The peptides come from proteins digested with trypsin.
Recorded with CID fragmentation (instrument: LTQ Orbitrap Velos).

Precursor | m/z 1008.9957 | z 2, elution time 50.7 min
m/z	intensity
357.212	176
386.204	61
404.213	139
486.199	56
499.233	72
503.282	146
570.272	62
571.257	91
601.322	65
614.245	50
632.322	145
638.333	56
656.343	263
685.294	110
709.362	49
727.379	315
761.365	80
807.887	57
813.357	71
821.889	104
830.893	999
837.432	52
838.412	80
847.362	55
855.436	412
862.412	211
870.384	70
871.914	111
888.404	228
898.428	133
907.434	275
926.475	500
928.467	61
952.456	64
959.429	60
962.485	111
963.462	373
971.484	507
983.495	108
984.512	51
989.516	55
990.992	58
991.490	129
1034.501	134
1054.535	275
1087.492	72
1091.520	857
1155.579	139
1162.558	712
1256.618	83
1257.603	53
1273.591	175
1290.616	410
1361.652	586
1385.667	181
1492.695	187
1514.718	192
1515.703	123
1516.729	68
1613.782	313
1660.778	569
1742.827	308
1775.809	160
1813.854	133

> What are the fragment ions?
357.21 (b3+), 386.20 (y4-H2O+), 404.21 (y4+), 499.23 (PAMAQ internal), 503.28 (y5+), 570.27 (PAMAQA internal), 632.32 (y6+), 638.33 (b6-H2O+), 656.34 (b6+), 709.36 (b7-H2O+), 727.38 (b7+), 761.37 (y7+), 821.89 (y17-H2O++), 830.89 (y17++), 837.43 (b8-H2O+), 838.41 (b8-NH3+), 855.44 (b8+), 862.41 (y8+), 871.91 (b17++), 888.40 (y18++), 898.43 (b18-H2O++), 907.43 (b18++), 926.48 (b9+), 952.46 (y19++), 962.49 (b19-H2O++), 963.46 (y9+), 971.48 (b19++), 983.50 (b10+), 1034.50 (y10+), 1054.54 (b11+), 1091.52 (y11+), 1155.58 (b12+), 1162.56 (y12+), 1256.62 (b13+), 1273.59 (y13-NH3+), 1290.62 (y13+), 1361.65 (y14+), 1385.67 (b14+), 1492.70 (y15+), 1514.72 (b15+), 1613.78 (b16+), 1660.78 (y17+), 1742.83 (b17+), 1775.81 (y18+), 1813.85 (b18+)

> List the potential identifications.
LKDPAMAQAGATTEEVEAKG 99%

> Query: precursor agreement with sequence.
The error is -3.2 ppm relative to the theoretical m/z of 1008.9990.

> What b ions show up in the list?
b3, b6, b7, b8, b9, b10, b11, b12, b13, b14, b15, b16, b17, b18 and b19.

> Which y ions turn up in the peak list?
y4, y5, y6, y7, y8, y9, y10, y11, y12, y13, y14, y15, y17, y18 and y19.

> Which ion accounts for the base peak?
The signal at m/z 830.893 is annotated y17++: the last 17 residues (PAMAQAGATTEEVEAKG), charge 2+.